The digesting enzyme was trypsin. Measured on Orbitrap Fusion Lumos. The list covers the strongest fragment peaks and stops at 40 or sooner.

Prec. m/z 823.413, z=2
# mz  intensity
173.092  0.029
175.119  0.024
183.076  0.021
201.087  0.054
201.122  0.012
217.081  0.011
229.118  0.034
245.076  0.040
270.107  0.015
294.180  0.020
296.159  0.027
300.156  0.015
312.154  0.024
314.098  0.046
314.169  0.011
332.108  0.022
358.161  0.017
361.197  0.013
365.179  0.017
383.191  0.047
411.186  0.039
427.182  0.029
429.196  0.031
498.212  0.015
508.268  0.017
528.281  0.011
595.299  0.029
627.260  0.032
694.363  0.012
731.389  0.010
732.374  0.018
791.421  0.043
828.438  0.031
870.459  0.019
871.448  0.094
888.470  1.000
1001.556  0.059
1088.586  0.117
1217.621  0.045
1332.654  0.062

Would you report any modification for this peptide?
No, none to report.

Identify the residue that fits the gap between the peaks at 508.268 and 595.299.
A difference of 87.031 is observed; it matches serine (S), residue mass 87.032.

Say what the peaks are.
175.119: y1, 361.197: y2, 508.268: y3, 595.299: y4, 694.363: y5, 791.421: y6, 888.470: y7, 1001.556: y8, 1088.586: y9, 1217.621: y10, 1332.654: y11, 201.087: b2, 314.169: b3, 429.196: b4, 870.459: y7-H2O, 871.448: y7-NH3, 183.076: b2-H2O, 296.159: b3-H2O, 411.186: b4-H2O, 627.260: b6-H2O, 173.092: a2, 201.122: internal SI, 217.081: internal ES, 229.118: internal LD, 245.076: internal DE, 294.180: internal PPV, 300.156: internal ALD, 314.098: internal DES-H2O, 332.108: internal DES, 358.161: internal LDE, 528.281: internal PPVSF

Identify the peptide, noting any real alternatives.
EALDESIPPVSFWR [0.99]